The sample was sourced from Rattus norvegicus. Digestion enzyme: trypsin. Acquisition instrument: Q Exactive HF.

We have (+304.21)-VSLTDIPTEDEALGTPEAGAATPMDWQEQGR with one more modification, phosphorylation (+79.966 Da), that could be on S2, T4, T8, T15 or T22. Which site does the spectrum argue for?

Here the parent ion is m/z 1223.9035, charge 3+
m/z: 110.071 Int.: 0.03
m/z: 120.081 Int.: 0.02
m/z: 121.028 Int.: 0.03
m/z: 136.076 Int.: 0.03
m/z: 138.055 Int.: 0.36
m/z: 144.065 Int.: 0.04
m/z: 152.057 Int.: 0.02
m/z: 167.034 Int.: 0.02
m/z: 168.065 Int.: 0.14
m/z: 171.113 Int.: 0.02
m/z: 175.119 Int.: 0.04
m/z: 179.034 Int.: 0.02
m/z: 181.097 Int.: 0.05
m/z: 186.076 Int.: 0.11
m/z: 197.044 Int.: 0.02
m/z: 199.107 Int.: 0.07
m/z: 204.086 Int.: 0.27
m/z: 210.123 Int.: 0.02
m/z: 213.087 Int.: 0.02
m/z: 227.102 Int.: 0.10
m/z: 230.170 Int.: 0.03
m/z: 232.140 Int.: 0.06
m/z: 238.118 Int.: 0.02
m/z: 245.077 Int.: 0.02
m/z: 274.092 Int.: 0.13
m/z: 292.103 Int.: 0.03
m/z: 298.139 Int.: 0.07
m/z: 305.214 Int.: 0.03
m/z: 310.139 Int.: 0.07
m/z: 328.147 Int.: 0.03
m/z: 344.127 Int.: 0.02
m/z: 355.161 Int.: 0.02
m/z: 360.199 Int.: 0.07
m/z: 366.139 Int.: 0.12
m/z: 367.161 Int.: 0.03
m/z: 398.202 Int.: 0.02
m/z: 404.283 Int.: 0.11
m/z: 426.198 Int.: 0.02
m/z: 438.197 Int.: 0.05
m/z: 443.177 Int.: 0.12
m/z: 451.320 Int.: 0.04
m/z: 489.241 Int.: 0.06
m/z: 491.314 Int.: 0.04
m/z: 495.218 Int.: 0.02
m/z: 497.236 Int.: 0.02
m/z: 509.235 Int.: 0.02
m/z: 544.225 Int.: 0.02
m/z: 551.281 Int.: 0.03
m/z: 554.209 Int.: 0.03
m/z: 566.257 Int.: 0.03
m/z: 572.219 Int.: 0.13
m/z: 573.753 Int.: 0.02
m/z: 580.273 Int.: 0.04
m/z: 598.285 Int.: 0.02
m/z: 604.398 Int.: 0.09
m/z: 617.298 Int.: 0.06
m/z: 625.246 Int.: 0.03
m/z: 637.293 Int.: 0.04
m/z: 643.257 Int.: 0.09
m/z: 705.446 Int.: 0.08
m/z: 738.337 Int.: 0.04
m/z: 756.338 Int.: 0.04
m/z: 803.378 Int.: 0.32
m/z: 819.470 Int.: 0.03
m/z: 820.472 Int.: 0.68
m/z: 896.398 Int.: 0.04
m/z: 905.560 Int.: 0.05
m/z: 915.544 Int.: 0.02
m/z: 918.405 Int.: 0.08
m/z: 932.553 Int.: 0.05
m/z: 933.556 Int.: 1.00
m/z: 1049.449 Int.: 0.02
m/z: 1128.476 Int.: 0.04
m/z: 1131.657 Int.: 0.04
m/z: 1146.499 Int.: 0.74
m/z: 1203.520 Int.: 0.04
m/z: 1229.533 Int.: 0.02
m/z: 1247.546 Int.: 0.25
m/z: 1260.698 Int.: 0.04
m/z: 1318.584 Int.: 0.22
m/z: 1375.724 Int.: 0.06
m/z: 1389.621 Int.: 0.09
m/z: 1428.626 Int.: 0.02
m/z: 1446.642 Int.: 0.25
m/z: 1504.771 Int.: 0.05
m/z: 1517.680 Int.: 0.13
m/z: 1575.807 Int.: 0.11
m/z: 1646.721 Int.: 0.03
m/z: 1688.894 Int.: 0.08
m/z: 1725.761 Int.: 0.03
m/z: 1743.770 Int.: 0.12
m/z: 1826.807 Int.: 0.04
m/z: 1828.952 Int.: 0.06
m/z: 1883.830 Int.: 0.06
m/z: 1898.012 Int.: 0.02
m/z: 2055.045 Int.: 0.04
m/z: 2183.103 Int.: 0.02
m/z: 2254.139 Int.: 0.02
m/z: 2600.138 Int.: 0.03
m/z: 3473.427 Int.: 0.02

Checked against b10 at 1375.724, b12 at 1575.807 and b13 at 1688.894: T15 fits, no fit for T8. The evidence from y10 at 1247.546, y11 at 1318.584 and y13 at 1446.642 fits T15 and not T22. b5 at 820.472, b6 at 933.556 and b12 at 1575.807 will fit T15 but will not fit T4. The site is T15, and the peptide is written (+304.21)-VSLTDIPTEDEALGT(+79.97)PEAGAATPMDWQEQGR.

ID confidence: 0.99
Peak labels: 175.119 -> y1, 232.140 -> y2, 360.199 -> y3, 489.241 -> y4, 617.298 -> y5, 803.378 -> y6, 918.405 -> y7, 1049.449 -> y8, 1146.499 -> y9, 573.753 -> y9^2, 1247.546 -> y10, 1318.584 -> y11, 1389.621 -> y12, 1446.642 -> y13, 1517.680 -> y14, 1646.721 -> y15, 1743.770 -> y16, 404.283 -> b1, 491.314 -> b2, 604.398 -> b3, 705.446 -> b4, 820.472 -> b5, 933.556 -> b6, 1131.657 -> b8, 1260.698 -> b9, 1375.724 -> b10, 1504.771 -> b11, 1575.807 -> b12, 1688.894 -> b13, 1229.533 -> y10-H2O, 1428.626 -> y13-H2O, 1725.761 -> y16-H2O, 1826.807 -> y17-H3PO4, 1883.830 -> y18-H3PO4, 915.544 -> b6-H2O, 1828.952 -> b15-H3PO4, 2055.045 -> b17-H3PO4, 2183.103 -> b19-H3PO4, 2254.139 -> b20-H3PO4, 905.560 -> a6, 171.113 -> int(LG), 181.097 -> int(PT-H2O), 199.107 -> int(PT), 227.102 -> int(PE), 245.077 -> int(ED), 298.139 -> int(PEA), 310.139 -> int(PTE-H2O), 328.147 -> int(PTE), 344.127 -> int(PMD), 355.161 -> int(PEAG), 426.198 -> int(PEAGA), 443.177 -> int(PTED), 497.236 -> int(PEAGAA), 572.219 -> int(PTEDE), 643.257 -> int(PTEDEA), 305.214 -> cleaved tag